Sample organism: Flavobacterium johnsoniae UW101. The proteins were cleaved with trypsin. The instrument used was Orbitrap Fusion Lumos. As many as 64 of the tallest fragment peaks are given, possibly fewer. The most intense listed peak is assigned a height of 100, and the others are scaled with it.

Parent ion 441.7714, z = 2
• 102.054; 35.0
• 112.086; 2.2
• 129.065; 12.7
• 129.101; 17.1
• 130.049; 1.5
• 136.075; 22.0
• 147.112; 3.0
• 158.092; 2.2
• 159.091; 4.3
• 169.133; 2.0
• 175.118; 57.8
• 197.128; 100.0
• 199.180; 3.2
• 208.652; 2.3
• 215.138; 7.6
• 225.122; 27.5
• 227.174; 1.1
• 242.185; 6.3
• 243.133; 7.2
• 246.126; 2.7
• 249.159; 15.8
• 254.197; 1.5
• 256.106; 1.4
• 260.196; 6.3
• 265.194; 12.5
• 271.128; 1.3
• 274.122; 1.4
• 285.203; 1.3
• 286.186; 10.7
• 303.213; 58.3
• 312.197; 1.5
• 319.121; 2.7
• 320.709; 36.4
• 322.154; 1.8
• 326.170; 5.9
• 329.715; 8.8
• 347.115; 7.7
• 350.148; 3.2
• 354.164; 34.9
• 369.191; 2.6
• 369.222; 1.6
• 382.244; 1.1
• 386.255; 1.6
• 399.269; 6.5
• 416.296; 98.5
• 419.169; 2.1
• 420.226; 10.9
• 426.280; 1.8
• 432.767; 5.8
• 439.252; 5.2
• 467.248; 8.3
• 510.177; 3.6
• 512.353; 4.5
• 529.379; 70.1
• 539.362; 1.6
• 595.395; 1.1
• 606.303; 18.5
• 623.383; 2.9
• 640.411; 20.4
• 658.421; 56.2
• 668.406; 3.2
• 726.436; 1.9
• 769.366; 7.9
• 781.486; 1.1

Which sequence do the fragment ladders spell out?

Neutral precursor mass: 881.528 Da, from m/z 441.7714 at charge 2+.

The y-ion series, read from the C-terminus, with a start of 19.018 (water plus a proton):
y1 175.118: +156.100 = R
y2 303.213: +128.095 = K
y3 416.296: +113.083 = L/I
y4 529.379: +113.083 = L/I
y5 658.421: +129.042 = E
Whole peptide (MH+) minus the last y ion: 224.11 = a stretch of undetermined residues

b series, N-terminal end first, starting from the mass of a proton (1.007):
b ion 225.122: +224.115 = a stretch of undetermined residues
b ion 354.164: +129.042 = E
b ion 467.248: +113.084 = L/I
Subtract the last b ion from the whole peptide (MH+, less water): 397.28 = a stretch of undetermined residues

Together the steps give [224.115]ELLKR, with each open stretch written as its mass. Any L could be I.

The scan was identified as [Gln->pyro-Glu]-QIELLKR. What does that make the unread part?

- [Gln->pyro-Glu]-QI: calculated 224.116, observed 224.115
Total: 881.533 Da calculated, 881.528 Da from the precursor.

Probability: 0.99
Identified fragments: 197.128 -> a_2; 416.296 -> y_3; 529.379 -> y_4; 303.213 -> y_2; 175.118 -> y_1; 658.421 -> y_5; 320.709 -> y_5-H2O++; 102.054 -> imm E; 354.164 -> b_3; 225.122 -> b_2; 640.411 -> y_5-H2O; 265.194 -> y_4++; 286.186 -> y_2-NH3; 329.715 -> y_5++; 467.248 -> b_4; 215.138 -> internal-IE-CO; 243.133 -> internal-IE; 399.269 -> y_3-NH3; 242.185 -> internal-LK; 326.170 -> a_3; 432.767 -> precursor-H2O++; 439.252 -> a_4; 512.353 -> y_4-NH3; 199.180 -> internal-LL-CO; 158.092 -> y_1-NH3; 112.086 -> imm R-NH3; 386.255 -> y_6++; 285.203 -> y_2-H2O; 227.174 -> internal-LL